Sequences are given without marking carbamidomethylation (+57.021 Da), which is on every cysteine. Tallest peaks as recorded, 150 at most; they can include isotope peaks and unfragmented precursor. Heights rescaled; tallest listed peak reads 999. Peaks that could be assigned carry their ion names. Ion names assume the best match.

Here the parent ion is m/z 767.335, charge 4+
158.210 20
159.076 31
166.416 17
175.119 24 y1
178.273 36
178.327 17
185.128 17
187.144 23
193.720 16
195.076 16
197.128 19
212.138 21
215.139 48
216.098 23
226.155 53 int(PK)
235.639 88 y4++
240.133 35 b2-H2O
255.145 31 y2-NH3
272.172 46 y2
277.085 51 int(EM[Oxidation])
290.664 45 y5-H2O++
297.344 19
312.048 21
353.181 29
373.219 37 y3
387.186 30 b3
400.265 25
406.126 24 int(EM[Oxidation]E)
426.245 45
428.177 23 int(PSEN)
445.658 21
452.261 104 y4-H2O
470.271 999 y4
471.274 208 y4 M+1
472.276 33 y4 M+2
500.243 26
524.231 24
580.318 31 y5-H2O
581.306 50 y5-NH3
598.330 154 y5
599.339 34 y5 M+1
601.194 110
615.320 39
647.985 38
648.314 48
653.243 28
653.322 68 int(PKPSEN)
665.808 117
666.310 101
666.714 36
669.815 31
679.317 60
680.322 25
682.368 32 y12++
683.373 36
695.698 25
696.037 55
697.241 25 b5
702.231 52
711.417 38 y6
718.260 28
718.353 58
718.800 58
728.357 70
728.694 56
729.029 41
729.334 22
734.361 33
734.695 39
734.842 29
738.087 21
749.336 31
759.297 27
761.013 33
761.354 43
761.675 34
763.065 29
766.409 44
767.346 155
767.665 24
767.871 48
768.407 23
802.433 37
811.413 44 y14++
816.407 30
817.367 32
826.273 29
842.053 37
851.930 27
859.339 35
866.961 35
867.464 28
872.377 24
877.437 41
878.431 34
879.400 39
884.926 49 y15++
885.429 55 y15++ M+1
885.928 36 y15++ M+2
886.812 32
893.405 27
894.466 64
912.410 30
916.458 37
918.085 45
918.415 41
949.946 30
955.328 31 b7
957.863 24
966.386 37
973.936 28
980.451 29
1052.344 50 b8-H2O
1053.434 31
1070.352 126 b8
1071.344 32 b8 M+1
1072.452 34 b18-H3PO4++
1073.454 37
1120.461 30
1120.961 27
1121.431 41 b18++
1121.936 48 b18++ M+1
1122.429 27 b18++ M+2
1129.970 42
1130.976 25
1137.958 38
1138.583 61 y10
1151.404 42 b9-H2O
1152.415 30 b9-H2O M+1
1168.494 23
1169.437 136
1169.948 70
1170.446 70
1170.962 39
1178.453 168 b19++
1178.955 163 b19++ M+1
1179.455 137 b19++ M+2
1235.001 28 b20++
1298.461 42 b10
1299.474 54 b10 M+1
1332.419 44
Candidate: EKET[Phospho]EEEDVEM[Oxidation]EEPKPSENLQPTPR
Reliability: high, 99%
Mods: phosphorylation on T4 and oxidation on M11; Elemental formula: C123H197N32O55PS; Calculated monoisotopic mass: 3065.3060 Da; Share of listed intensity explained: 49%; Cleavages seen: 15 of 24; Order taken from the database: E1-E3, T4-E5, V9-E10, P14-K15, P16-E18

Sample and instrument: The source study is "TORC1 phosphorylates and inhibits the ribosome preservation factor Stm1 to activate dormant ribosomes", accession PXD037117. Species listed for the study: Saccharomyces cerevisiae and Homo sapiens. Acquired on Orbitrap Fusion Lumos.